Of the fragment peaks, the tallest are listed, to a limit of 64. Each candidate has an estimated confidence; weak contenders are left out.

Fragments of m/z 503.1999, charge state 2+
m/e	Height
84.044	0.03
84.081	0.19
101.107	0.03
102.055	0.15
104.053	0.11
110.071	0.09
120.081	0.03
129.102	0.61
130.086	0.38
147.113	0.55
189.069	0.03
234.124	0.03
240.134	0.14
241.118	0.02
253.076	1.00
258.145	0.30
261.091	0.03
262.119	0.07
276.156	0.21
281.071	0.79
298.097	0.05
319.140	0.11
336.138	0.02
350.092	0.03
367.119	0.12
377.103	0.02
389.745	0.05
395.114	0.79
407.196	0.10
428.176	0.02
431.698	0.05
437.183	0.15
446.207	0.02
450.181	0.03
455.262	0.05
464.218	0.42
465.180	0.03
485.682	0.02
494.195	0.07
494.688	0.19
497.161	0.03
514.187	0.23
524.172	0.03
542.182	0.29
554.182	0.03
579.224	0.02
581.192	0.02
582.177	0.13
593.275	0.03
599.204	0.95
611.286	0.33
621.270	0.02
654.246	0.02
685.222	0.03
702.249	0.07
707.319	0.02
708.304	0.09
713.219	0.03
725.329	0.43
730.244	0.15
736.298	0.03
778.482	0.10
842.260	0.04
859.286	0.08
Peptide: C[Pyro-carbamidomethyl]HNFGMEK
Est. probability: 0.90
PTMs: cyclised carbamidomethylation on C1 | Intensity explained: 92% | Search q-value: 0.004 | Order not shown by the fragments: none
Assigned peaks: imm E-H2O (84.044), imm K-NH3 (84.081), imm K (101.107), imm E (102.055), imm M (104.053), imm H (110.071), imm F (120.081), y1-H2O (129.102), y1-NH3 (130.086), y1 (147.113), GM internal (189.069), NF-CO internal (234.124), a2 (253.076), y2-H2O (258.145), ME internal (261.091), NF internal (262.119), y2 (276.156), b2 (281.071), NFG internal (319.140), FGM internal (336.138), a3 (367.119), b3-H2O (377.103), b3 (395.114), y3 (407.196), y7++ (431.698), y4-H2O (446.207), NFGM internal (450.181), y4 (464.218), FGME internal (465.180), precursor-H2O++ (494.195), precursor-NH3++ (494.688), a4 (514.187), b4-H2O (524.172), b4 (542.182), b5-H2O (581.192), b5-NH3 (582.177), y5-H2O (593.275), b5 (599.204), y5 (611.286), a6 (702.249), y6-H2O (707.319), y6-NH3 (708.304), b6-NH3 (713.219), y6 (725.329), b6 (730.244), b7-NH3 (842.260), b7 (859.286)

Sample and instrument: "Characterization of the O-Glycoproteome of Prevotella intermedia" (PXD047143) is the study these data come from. Organism(s): Prevotella intermedia ATCC 25611 = DSM 20706. The proteins had been digested by trypsin. Run on Orbitrap Fusion Lumos, fragmented with HCD.